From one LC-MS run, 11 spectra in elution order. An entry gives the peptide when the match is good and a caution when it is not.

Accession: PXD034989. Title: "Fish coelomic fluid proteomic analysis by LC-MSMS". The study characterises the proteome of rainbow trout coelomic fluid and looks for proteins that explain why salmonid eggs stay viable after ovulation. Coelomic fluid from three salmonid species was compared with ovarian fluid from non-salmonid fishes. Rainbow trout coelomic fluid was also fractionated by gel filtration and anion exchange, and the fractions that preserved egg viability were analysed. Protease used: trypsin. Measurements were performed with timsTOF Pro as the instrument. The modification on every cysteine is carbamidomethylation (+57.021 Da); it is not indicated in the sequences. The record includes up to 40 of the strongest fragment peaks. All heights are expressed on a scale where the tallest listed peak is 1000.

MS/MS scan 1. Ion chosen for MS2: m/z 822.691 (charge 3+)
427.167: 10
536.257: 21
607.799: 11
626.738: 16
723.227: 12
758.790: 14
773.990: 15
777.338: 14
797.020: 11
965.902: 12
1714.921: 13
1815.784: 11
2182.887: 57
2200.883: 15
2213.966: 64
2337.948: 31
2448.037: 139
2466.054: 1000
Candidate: HDGEGHTHEHDHELALDHDHK
Probability correct: 0.90
Chemical formula: C102H144N36O37; Residues whose order the peaks leave open: H1-D2, G3-D11, H12-L16, H18-D19, H20-K21
Peak annotations:
precursor	2466.054
y19	2213.966
b19	2182.887
y4	536.257
b11²⁺	626.738
b17²⁺	965.902
y10²⁺	607.799
b16	1815.784
b8-H2O²⁺	427.167

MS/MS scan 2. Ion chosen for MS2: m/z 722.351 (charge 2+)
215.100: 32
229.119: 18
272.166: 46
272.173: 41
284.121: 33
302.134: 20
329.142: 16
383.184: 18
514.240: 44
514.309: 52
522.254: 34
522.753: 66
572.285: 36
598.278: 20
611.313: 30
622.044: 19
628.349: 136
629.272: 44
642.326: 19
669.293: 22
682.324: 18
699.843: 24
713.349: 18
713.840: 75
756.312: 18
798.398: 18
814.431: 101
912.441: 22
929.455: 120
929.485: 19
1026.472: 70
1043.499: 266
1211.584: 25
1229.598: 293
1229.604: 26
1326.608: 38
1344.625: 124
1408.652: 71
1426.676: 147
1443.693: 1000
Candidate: VDSVNDWNNKPR
Probability correct: 0.99
Chemical formula: C61H94N20O21; Residues whose order the peaks leave open: N9-K10, P11-R12
Peak annotations:
precursor	1443.693
y8	1043.499
y5	628.349
y11	1344.625
y7	929.455
y6	814.431
precursor-NH3²⁺	713.840
y8-NH3	1026.472
y4	514.309
y2	272.173
y11-H2O	1326.608
y8²⁺	522.254
b3-H2O	284.121
b2	215.100
y10	1229.604
y10-H2O	1211.584
b3	302.134
precursor-H2O²⁺	713.349

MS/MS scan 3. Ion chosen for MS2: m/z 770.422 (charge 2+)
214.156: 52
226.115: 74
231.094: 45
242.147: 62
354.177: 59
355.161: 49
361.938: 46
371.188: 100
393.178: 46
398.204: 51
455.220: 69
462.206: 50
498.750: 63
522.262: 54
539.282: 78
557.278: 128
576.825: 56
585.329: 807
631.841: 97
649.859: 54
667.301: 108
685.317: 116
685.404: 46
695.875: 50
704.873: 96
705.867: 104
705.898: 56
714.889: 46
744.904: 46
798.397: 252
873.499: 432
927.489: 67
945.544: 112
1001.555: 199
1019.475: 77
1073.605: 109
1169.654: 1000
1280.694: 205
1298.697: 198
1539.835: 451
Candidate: IQEPAGAGTTEIKPK
Probability correct: 0.90
Chemical formula: C67H114N18O23; Residues whose order the peaks leave open: I1-Q2, P4-A5, G6-A7, G8-K15
Peak annotations:
y12	1169.654
y12²⁺	585.329
precursor	1539.835
y8	873.499
y13-H2O	1280.694
y10	1001.555
y13	1298.697
b3	371.188
y14-H2O²⁺	704.873
b5	539.282
internal PAGAGT	455.220
b2	242.147
internal PAGAG	354.177
y12-NH3²⁺	576.825
b5-NH3	522.262
y13²⁺	649.859
a2	214.156
internal QEP	355.161

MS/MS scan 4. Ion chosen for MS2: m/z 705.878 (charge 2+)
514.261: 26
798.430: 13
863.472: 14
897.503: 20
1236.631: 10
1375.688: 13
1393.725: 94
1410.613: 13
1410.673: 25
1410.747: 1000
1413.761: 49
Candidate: RIEDVHLLMER
Probability correct: 0.90
Chemical formula: C60H103N19O18S; Residues whose order the peaks leave open: R1-D4, H6-L7, L8-E10
Peak annotations:
precursor	1410.747
b4	514.261
y7	897.503
b7	863.472
y6	798.430
b10	1236.631

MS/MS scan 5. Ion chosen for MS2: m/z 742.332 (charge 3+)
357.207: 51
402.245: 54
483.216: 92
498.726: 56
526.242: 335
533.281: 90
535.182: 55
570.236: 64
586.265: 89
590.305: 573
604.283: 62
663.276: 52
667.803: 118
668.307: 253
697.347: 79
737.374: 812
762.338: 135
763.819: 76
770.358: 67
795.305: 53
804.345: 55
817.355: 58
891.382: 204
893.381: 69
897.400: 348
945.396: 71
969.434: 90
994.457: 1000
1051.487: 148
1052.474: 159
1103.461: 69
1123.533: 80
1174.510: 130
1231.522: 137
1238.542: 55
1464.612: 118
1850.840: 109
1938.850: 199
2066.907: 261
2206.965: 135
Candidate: SAESCKVEPDAGPCFGMVQR
Probability correct: 0.99
Chemical formula: C91H145N27O32S3; Residues whose order the peaks leave open: S1-A2, P9-D10, V18-R20
Peak annotations:
y8	994.457
y6	737.374
y5	590.305
y7	897.400
y9²⁺	526.242
y18	2066.907
b8	891.382
y9	1051.487
b12	1231.522
b7	762.338
b11	1174.510
y12²⁺	667.803
y16	1850.840
y17²⁺	969.434
y4	533.281
b10	1103.461
b5	535.182
y3	402.245
b6	663.276

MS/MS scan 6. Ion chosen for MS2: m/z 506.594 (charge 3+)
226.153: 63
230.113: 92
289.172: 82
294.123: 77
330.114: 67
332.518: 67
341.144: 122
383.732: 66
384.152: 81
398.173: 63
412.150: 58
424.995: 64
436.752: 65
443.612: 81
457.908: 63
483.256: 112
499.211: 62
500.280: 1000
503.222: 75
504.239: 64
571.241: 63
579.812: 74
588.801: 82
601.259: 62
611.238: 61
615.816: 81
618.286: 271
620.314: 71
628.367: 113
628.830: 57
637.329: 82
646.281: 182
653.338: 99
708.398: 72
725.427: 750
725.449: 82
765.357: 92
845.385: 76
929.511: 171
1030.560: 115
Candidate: FPDQTGFPKPIDR
Probability correct: 0.99
Chemical formula: C70H104N18O20; Residues whose order the peaks leave open: F1-P2, P10-R13
Peak annotations:
y4	500.280
y6	725.427
a6	618.286
b6	646.281
y8	929.511
internal PDQ	341.144
y9	1030.560
y5	628.367
y4-NH3	483.256
internal QT	230.113
y11²⁺	637.329
y10²⁺	579.812
y6-NH3	708.398
y7²⁺	436.752
internal PK	226.153
b5-H2O	571.241
internal PDQTG	499.211

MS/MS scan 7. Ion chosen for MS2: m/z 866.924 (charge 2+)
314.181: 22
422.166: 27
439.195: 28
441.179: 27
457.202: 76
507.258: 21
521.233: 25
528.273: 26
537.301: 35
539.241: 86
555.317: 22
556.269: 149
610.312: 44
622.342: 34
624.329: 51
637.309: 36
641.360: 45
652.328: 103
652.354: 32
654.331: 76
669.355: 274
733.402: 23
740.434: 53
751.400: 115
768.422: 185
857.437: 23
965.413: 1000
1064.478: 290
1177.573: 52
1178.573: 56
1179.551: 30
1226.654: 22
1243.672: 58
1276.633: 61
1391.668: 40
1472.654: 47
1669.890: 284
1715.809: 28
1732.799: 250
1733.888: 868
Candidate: GGNLDVLVPSESVCMR
Probability correct: 0.90
Chemical formula: C71H121N21O25S2; Residues whose order the peaks leave open: G1-L4, P9-R16
Peak annotations:
y8	965.413
y9	1064.478
b7	669.355
b8	768.422
b6	556.269
b8-NH3	751.400
b7-NH3	652.328
b6-NH3	539.241
b5	457.202
y11	1276.633
y10 iso1	1178.573
y10	1177.573
a7	641.360
y12	1391.668
b5-H2O	439.195
a6	528.273

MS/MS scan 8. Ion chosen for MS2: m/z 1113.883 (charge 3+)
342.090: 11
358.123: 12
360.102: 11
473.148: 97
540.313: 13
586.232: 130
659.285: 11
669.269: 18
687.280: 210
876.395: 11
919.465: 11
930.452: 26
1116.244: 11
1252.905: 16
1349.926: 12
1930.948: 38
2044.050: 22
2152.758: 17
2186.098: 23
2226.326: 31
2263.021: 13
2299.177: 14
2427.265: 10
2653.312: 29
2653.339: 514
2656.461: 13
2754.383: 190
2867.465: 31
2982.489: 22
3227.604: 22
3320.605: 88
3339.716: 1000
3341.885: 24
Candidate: (ac)-AEDDLTPEQLAAIAAENDVGETVNYKPPAQK
Probability correct: 0.90
Chemical formula: C144H227N37O54; Residues whose order the peaks leave open: A1-D3, P7-E8, A11-I13, A15-K26, P27-K31
Peak annotations:
y25	2653.339
b6	687.280
y26	2754.383
b5	586.232
b4	473.148
y18	1930.948
y27	2867.465
y17²⁺	930.452
y21	2186.098
y28	2982.489
b6-H2O	669.269
y22	2299.177
y5	540.313
b3	358.123
internal EDD	360.102
internal EDD-H2O	342.090
a6	659.285
y23	2427.265

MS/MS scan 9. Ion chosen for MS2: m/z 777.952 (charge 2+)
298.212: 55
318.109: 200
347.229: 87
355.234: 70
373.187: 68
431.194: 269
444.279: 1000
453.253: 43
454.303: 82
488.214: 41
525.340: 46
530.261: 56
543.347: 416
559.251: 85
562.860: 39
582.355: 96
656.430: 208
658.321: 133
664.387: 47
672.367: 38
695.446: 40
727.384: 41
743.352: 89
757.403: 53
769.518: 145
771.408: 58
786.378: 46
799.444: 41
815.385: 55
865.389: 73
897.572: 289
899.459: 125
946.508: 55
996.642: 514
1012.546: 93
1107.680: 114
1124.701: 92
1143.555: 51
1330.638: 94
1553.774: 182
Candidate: DAMLQVQLLVPSIK
Probability correct: 0.99
Chemical formula: C70H123N17O20S; Residues whose order the peaks leave open: D1-M3, S12-K14
Peak annotations:
y4	444.279
y9	996.642
y5	543.347
y8	897.572
b4	431.194
y6	656.430
b3	318.109
y7	769.518
b6	658.321
b8	899.459
y10-NH3	1107.680
b9	1012.546
y10	1124.701
y3	347.229
b5	559.251
internal VQLL	454.303
internal QLL	355.234
internal MLQ	373.187
b7	786.378
y5-H2O	525.340
y10²⁺	562.860

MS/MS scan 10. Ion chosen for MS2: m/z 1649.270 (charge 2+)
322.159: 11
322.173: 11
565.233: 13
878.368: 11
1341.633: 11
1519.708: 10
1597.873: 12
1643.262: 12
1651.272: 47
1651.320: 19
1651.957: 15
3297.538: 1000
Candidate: AAVSDQLDNTYTMALLSYTFTLAQNQDM(ox)R
Probability correct: 0.60
Peak annotations:
precursor	3297.538
y4	565.233
y7	878.368
y2	322.159
y26-H2O²⁺	1519.708

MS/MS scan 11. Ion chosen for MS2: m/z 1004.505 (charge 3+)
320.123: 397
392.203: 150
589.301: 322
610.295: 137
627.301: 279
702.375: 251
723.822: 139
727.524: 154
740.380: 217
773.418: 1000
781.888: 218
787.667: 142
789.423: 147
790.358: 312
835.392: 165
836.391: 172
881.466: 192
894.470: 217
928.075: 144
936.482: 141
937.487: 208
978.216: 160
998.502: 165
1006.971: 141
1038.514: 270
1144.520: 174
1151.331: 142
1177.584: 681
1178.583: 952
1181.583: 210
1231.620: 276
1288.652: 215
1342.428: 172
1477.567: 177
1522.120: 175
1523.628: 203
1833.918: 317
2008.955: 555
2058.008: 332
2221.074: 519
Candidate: FDGVLGLAYPSLAEELGTPVFDSIMNQK
Probability correct: 0.90
Chemical formula: C137H211N31O43S; Residues whose order the peaks leave open: F1-G3, V4-G6, P10-T18, P19-F21, D22-K28
Peak annotations:
b8	773.418
y10	1178.583
y20-H2O	2221.074
b3	320.123
y19-H2O	2058.008
b6	589.301
b18	1833.918
y23-H2O²⁺	1231.620
y19²⁺	1038.514
b7	702.375
y24-NH3²⁺	1288.652
y7 iso1	836.391
y7	835.392
precursor-H2O³⁺	998.502
b9	936.482